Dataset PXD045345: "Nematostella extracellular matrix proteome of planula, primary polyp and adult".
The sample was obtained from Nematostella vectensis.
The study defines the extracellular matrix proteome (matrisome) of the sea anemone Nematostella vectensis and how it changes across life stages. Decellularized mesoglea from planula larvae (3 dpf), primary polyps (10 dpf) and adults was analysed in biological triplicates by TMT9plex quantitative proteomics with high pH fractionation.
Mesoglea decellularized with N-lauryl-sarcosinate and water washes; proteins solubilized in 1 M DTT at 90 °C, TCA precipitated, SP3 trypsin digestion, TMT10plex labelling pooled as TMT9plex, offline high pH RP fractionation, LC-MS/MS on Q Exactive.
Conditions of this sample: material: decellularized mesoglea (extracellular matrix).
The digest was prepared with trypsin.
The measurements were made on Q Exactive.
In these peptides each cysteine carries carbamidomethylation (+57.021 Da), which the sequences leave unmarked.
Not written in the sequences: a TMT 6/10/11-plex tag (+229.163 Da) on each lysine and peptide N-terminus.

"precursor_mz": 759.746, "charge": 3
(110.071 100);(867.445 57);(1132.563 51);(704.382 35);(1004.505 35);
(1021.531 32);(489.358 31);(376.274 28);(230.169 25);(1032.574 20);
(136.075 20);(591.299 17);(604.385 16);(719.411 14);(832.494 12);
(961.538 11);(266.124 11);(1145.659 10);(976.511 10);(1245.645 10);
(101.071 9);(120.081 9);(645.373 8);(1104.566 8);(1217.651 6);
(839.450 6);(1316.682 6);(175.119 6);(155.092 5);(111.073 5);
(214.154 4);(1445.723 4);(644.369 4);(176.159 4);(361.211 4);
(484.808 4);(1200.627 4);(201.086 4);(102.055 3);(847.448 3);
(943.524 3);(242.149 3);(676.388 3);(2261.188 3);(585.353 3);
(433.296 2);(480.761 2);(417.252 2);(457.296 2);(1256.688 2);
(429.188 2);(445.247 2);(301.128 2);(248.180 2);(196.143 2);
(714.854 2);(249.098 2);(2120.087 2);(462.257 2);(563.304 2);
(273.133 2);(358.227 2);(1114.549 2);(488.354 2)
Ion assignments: y1 at 376.27 | y2 at 489.36 | y3 at 604.39 | y4 at 719.41 | y5 at 832.49 | y6 at 961.54 | y7 at 1032.57 | y8 at 1145.66 | b1 at 361.21 | b2 at 462.26 | b3 at 591.30 | b4 at 704.38 | b5 at 867.45 | b6 at 1004.51 | b7 at 1132.56 | b8 at 1245.65 | b9 at 1316.68 | b10 at 1445.72 | y6-H2O at 943.52 | y9-NH3 at 1256.69 | b7-H2O at 1114.55 | b10-NH3++ at 714.85 | a3 at 563.30 | a4 at 676.39 | a5 at 839.45 | a6 at 976.51 | a7 at 1104.57 | a8 at 1217.65 | internal AE at 201.09 | internal QI-CO at 214.15 | internal QI at 242.15 | internal HQ at 266.12 | internal YH-CO at 273.13 | internal YH at 301.13 | internal YHQ at 429.19 | imm Q at 101.07 | imm E at 102.06 | imm H at 110.07 | imm Y at 136.08 | tag ion at 230.17 | imm H 13C at 111.07
Top candidate: MTELYHQIAELN(deam)DIK
Estimated confidence: near certain, 99%
Mods: deamidation on N12 | Calculated mass: 2276.2128 Da | Explained intensity: 85% | Cleavages seen: 14 of 14 | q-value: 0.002 | Organism: Nematostella vectensis | Neutral mass: 2276.216 Da